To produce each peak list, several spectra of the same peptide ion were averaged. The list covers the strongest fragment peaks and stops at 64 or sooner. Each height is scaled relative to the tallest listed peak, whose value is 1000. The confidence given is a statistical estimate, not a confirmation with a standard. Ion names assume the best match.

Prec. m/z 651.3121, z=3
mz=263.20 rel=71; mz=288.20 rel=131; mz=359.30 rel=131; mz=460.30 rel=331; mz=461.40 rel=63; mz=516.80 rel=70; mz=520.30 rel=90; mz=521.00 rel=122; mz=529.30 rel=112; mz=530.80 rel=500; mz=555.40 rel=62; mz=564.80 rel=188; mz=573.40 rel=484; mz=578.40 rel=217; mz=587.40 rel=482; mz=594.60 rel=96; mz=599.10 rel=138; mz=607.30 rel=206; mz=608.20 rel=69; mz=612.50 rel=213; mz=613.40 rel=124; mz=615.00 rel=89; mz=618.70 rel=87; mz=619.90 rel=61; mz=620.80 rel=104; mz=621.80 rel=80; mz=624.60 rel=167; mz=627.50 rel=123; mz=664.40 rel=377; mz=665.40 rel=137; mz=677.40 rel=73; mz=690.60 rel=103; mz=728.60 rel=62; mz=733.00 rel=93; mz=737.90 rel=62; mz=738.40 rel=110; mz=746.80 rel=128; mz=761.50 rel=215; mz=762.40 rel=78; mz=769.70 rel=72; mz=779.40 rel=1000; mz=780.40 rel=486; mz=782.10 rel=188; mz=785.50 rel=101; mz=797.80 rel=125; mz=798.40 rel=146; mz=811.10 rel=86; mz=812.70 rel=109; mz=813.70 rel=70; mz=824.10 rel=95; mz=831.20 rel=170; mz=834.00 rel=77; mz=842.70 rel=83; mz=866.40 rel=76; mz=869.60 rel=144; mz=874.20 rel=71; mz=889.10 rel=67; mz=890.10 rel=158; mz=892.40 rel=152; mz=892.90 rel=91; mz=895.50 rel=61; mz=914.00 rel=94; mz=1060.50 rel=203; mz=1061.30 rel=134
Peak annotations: 779.40 (y7), 530.80 (b9(2+)), 780.40 (y7+i), 587.40 (b10(2+)), 664.40 (y6), 460.30 (y4), 607.30 (y5), 1060.50 (b9), 892.40 (y8), 798.40 (b7), 869.60 (y15(2+)), 665.40 (y6+i), 1061.30 (b9+i), 359.30 (y3), 288.20 (y2), 746.80 (b13(2+)), 824.10 (b15-H2O(2+)), 520.30 (y9(2+)), 608.20 (y5+i), 461.40 (y4+i), 737.90 (b13-H2O(2+)), 895.50 (b8-H2O)
Matches: {"VDHFLGEDM[Oxidation]IDGFTAIR": "very strong, 99%"}
PTMs: oxidation on M9; Chemical formula: C86H130N22O28S; Theoretical neutral mass: 1950.9146 Da; Matched intensity: 51%; Residues the ladder does not order: V1-D2, H3-E7, I16-R17

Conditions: Sample organism: Schizosaccharomyces pombe. Peptides were fragmented with CID. Fragments were measured at unit resolution, so match them within 0.5 m/z.